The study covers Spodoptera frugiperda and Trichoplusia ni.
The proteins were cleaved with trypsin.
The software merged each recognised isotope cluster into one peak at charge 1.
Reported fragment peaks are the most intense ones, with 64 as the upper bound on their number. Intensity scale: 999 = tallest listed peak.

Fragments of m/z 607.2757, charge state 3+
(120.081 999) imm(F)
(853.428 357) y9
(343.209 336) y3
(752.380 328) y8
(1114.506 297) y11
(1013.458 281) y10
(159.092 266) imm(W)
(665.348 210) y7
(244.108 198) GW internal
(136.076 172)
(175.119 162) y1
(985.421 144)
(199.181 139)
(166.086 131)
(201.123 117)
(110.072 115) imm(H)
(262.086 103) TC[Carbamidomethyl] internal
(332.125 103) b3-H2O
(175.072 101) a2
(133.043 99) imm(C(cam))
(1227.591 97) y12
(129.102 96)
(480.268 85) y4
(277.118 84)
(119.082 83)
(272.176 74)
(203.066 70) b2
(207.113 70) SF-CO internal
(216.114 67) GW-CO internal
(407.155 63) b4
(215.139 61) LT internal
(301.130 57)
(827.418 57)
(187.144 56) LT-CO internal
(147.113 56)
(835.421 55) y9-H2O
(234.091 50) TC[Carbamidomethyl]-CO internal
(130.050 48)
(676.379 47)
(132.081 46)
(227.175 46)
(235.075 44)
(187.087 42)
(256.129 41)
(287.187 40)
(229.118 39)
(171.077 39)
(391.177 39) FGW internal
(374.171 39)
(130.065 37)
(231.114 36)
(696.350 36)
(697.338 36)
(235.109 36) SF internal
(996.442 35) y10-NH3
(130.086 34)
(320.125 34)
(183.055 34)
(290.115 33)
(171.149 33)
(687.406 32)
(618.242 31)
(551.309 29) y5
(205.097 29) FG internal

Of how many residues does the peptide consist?
Length: 17 residues.

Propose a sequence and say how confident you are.
* DSFGWLTC[Carbamidomethyl]TSGGAHPAR 0.99

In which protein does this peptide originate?
[histone H3]-dimethyl-L-lysine(9) demethylase (LOC118276070, A0A9R0F6Z2, Spodoptera frugiperda), residues 1396 to 1412; number of other genes with the same peptide: 1.

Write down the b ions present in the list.
b2 and b4.

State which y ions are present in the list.
y1, y3, y4, y5, y7, y8, y9, y10, y11 and y12.